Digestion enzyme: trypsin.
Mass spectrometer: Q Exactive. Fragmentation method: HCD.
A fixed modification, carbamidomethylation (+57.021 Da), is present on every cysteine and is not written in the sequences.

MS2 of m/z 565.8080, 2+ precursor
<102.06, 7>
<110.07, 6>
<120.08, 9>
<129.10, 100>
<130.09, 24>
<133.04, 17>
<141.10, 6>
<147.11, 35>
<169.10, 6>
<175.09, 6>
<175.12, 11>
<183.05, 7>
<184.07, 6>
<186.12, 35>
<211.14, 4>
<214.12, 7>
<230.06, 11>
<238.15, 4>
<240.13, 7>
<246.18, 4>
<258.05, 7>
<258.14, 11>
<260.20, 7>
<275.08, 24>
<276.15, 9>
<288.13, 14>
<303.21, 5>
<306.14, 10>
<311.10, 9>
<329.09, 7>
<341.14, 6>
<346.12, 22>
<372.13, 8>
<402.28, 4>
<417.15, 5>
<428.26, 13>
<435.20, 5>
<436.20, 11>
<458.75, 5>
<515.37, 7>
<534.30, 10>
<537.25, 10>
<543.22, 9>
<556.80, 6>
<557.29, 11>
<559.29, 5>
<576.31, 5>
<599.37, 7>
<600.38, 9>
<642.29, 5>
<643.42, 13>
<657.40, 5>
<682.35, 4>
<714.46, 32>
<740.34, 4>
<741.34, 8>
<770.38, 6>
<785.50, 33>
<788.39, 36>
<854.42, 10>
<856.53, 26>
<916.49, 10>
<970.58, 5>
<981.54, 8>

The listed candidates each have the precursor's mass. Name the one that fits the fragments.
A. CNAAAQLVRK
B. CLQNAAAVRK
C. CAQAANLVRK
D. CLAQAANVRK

CNAAAQLVRK, option A.

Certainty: 0.99
Ions assigned: y1-H2O 129.10 | y1 147.11 | y7 785.50 | y6 714.46 | y8 856.53 | y1-NH3 130.09 | b2 275.08 | b3 346.12 | a1 133.04 | y5 643.42 | precursor-NH3++ 557.29 | y4 515.37 | b3-NH3 329.09 | b2-NH3 258.05 | int AAA 214.12 | precursor-H2O++ 556.80 | y9 970.58 | b4 417.15 | y2 303.21 | y3 402.28